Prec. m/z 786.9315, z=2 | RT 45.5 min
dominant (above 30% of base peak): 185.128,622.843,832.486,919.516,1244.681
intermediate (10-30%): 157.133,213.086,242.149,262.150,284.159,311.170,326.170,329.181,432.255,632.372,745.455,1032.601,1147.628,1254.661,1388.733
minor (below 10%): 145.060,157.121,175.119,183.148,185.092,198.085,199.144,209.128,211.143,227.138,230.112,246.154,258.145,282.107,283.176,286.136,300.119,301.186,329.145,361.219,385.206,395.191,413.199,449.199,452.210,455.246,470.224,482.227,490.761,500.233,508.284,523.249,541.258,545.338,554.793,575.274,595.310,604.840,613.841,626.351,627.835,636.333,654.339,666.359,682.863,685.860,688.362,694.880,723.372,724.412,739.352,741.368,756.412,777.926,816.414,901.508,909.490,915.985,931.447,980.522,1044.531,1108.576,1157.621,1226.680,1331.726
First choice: ALGSPDLSSLSLAVSR (confidence 99%)
Modifications: none
Chemical formula: C67H117N19O24
Calculated mass: 1571.8519 Da
Precursor mass error: -2.2 ppm
Explained intensity: 84%
Cleavages seen: 14 of 15
Protein match: Transcription factor RelB (RELB, Q01201)
Position in protein: 34-49
Observed mass: 1571.848 Da
Ion assignments: y(1) = 175.119, y(2) = 262.150, y(3) = 361.219, y(4) = 432.255, y(5) = 545.338, y(6) = 632.372, y(7) = 745.455, y(8) = 832.486, y(9) = 919.516, y(10) = 1032.601, y(11) = 1147.628, y(12) = 1244.681, y(12)++ = 622.843, y(13)++ = 666.359, y(14) = 1388.733, b(2) = 185.128, b(3) = 242.149, b(4) = 329.181, b(6) = 541.258, b(7) = 654.339, y(9)-H2O = 901.508, y(12)-H2O = 1226.680, y(12)-H2O++ = 613.841, y(14)-H2O++ = 685.860, b(4)-H2O = 311.170, b(6)-H2O = 523.249, b(7)-H2O = 636.333, b(8)-H2O = 723.372, a(2) = 157.133, a(4) = 301.186, a(7) = 626.351, precursor-H2O++ = 777.926, int(GS) = 145.060, int(SP) = 185.092, int(PD) = 213.086, int(LGS) = 258.145, int(SPD-H2O) = 282.107, int(SPD) = 300.119, int(PDL) = 326.170, int(SPDL) = 413.199, int(PDLSS) = 500.233

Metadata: Species sampled: Homo sapiens. Fragmentation = HCD.